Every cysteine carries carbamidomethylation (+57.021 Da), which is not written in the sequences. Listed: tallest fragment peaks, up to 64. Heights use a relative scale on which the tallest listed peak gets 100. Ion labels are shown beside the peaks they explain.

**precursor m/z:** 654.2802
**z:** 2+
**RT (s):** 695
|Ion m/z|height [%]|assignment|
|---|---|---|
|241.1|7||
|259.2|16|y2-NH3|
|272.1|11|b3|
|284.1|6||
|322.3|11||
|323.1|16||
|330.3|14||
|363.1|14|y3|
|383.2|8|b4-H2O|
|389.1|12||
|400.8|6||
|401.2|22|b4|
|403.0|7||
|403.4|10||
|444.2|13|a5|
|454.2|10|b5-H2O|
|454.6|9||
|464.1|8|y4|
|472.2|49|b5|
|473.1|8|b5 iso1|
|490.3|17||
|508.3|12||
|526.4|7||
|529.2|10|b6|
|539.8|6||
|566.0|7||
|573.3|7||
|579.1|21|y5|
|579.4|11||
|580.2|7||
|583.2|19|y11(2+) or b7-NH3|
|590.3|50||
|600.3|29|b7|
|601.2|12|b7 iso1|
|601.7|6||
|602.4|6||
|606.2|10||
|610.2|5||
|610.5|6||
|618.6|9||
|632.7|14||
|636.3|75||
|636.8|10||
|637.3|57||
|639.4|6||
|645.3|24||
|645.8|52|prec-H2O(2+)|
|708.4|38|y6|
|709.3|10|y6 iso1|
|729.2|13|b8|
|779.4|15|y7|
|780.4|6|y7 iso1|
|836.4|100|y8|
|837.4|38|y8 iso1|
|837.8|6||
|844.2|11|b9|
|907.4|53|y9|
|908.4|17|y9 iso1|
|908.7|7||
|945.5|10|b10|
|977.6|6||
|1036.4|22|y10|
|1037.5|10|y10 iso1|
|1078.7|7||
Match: AAEEAGAEDTSEK, 99%
Formula: C51H82N14O26
Mass error: -5.1 ppm
Matched intensity: 57%
Cleavages seen: 8 of 12
Protein: Nop domain-containing protein (AB1Y20_007732, A0AB34IZR4)
Residues: 508-520
Species: Prymnesium parvum
Observed mass: 1306.546 Da

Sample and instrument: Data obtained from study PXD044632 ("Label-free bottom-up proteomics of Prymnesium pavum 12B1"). Sample organism: Prymnesium parvum. The sample: strain: 12B1; material: lyophilized cell pellet; extract: tryptic peptides (urea/SDS lysate). Protein digestion was performed with trypsin. Instrument: Orbitrap Fusion, CID. Fragment tolerance: 0.5 m/z.